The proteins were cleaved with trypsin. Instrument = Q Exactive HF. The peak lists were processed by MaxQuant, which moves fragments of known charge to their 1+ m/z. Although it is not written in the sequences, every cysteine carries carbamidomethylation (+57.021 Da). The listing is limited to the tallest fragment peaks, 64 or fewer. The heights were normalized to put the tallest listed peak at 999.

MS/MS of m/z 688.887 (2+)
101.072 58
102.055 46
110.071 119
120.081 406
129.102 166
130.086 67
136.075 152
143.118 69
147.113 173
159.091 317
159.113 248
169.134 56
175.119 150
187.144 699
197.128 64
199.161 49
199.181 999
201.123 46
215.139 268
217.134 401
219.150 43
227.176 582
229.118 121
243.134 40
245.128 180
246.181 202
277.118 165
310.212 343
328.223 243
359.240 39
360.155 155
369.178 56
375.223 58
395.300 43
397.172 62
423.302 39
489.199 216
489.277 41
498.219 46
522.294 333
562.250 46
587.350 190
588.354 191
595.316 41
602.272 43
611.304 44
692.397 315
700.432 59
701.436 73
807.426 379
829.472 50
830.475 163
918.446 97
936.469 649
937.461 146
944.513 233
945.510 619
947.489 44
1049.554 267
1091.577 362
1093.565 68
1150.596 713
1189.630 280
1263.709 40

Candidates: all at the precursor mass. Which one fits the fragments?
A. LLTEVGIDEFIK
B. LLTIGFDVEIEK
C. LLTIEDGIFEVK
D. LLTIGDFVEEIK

Answer: C
Totals of matched b and y ions: 5 for A, 6 for B, 11 for C and 6 for D.

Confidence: confident
Peak annotations: y1 +K 147.113 | y2 +V 246.181 | y3 +E 375.223 | y4 +F 522.294 | y6 +GI 692.397 | y7 +D 807.426 | y8 +E 936.469 | y9 +I 1049.554 | y10 +T 1150.596 | b2 +LL 227.176 | b3 +T 328.223 | y1-18 129.102 | y1-17 130.086 | b3-18 310.212 | b4-18 423.302 | a2 199.181 | LT-28 internal 187.144 | LT-18 internal 197.128 | EV-28 internal 201.123 | LT internal 215.139 | EV internal 229.118 | IE internal 243.134 | FE internal 277.118 | E immonium 102.055 | F immonium 120.081